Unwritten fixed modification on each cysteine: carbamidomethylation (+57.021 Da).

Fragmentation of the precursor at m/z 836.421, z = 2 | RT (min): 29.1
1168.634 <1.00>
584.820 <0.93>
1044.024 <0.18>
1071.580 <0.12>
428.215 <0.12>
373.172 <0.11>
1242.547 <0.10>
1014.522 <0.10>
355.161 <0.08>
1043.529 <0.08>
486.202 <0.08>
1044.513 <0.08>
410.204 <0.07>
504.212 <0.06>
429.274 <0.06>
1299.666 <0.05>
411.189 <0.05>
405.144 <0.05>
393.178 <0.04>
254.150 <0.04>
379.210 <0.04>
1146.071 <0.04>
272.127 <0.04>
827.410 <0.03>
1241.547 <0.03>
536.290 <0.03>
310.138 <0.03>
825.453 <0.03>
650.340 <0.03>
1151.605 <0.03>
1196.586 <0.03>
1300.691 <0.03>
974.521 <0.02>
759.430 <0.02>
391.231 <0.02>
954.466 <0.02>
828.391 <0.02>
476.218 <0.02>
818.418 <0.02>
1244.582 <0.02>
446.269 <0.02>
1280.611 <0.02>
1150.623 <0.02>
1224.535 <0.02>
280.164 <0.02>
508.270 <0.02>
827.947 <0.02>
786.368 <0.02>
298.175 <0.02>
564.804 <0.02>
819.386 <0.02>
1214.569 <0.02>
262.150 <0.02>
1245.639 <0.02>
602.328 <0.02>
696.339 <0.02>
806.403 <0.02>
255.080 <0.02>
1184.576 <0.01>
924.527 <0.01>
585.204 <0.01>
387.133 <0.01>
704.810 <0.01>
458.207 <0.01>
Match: GVDTMPPSQALEALSR (99%)
Modifications: none | Monoisotopic mass: 1670.8298 Da | Matched intensity: 64% | Backbone bonds with an ion: 8 of 15 | Protein: Polyketide synthase (MXAN_4528, Q1D3S7) | Protein positions: 1655-1670 | Precursor neutral mass: 1670.827 Da
Ion assignments:
1168.634 <1.00> y11+
584.820 <0.93> y11++
1044.024 <0.18> ?
1071.580 <0.12> y10+
428.215 <0.12> ?
373.172 <0.11> b4+
1242.547 <0.10> ?
1014.522 <0.10> ?
355.161 <0.08> b4-H2O+
1043.529 <0.08> ?
486.202 <0.08> b5-H2O+
1044.513 <0.08> ?
410.204 <0.07> int. PPSQ
504.212 <0.06> b5+
429.274 <0.06> ?
1299.666 <0.05> y12+
411.189 <0.05> ?
405.144 <0.05> ?
393.178 <0.04> ?
254.150 <0.04> ?
379.210 <0.04> ?
1146.071 <0.04> ?
272.127 <0.04> b3+
827.410 <0.03> p-H2O++
1241.547 <0.03> ?
536.290 <0.03> y10++
310.138 <0.03> ?
825.453 <0.03> ?
650.340 <0.03> y12++
1151.605 <0.03> y11-NH3+
1196.586 <0.03> ?
1300.691 <0.03> ?
974.521 <0.02> y9+
759.430 <0.02> y7+
391.231 <0.02> ?
954.466 <0.02> ?
828.391 <0.02> ?
476.218 <0.02> a5+
818.418 <0.02> ?
1244.582 <0.02> ?
446.269 <0.02> y4+
1280.611 <0.02> ?
1150.623 <0.02> y11-H2O+
1224.535 <0.02> ?
280.164 <0.02> ?
508.270 <0.02> ?
827.947 <0.02> ?
786.368 <0.02> ?
298.175 <0.02> ?
564.804 <0.02> ?
819.386 <0.02> ?
1214.569 <0.02> ?
262.150 <0.02> y2+
1245.639 <0.02> ?
602.328 <0.02> ?
696.339 <0.02> ?
806.403 <0.02> ?
255.080 <0.02> ?
1184.576 <0.01> ?
924.527 <0.01> ?
585.204 <0.01> ?
387.133 <0.01> ?
704.810 <0.01> ?
458.207 <0.01> ?

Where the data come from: The biological material was derived from Myxococcus xanthus DK 1622. Experimental condition: strain: DK1622 background; material: cells. For digestion, trypsin was used. Instrument: Orbitrap Exploris 480 (fragmentation by HCD).